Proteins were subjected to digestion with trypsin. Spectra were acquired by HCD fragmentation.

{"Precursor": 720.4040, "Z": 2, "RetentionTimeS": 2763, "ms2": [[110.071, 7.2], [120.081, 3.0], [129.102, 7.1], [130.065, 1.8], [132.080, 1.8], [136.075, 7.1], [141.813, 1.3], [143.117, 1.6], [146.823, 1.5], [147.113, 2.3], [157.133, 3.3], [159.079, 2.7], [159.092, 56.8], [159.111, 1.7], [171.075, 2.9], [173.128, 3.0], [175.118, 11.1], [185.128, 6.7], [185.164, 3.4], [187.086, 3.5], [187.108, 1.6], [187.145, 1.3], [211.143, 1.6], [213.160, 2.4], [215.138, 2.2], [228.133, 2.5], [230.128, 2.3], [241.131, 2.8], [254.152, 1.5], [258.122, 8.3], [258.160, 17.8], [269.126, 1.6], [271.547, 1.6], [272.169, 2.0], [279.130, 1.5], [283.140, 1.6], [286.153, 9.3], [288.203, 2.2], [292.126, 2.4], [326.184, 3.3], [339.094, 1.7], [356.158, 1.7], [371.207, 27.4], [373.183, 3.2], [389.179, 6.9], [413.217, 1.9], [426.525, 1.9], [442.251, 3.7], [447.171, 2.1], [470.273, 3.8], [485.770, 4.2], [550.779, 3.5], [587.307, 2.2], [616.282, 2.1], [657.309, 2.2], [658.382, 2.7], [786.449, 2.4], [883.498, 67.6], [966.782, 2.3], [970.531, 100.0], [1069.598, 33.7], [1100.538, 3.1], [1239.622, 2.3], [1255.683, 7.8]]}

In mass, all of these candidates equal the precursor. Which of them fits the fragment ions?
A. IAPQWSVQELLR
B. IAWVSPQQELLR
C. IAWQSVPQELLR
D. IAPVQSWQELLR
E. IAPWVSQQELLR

B, sequence IAWVSPQQELLR.

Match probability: 99%
Identified fragments: a2+ = 157.133, immonium W = 159.092, VS-CO internal = 159.111, y1+ = 175.118, b2+ = 185.128, VS internal = 187.108, AW-CO internal = 230.128, AW internal = 258.122, WV-CO internal = 258.160, WV internal = 286.153, y2+ = 288.203, b3+ = 371.207, WVS internal = 373.183, y7++ = 442.251, b4+ = 470.273, y8++ = 485.770, y5+ = 658.382, y6+ = 786.449, y7+ = 883.498, y8+ = 970.531, y9+ = 1069.598, y10+ = 1255.683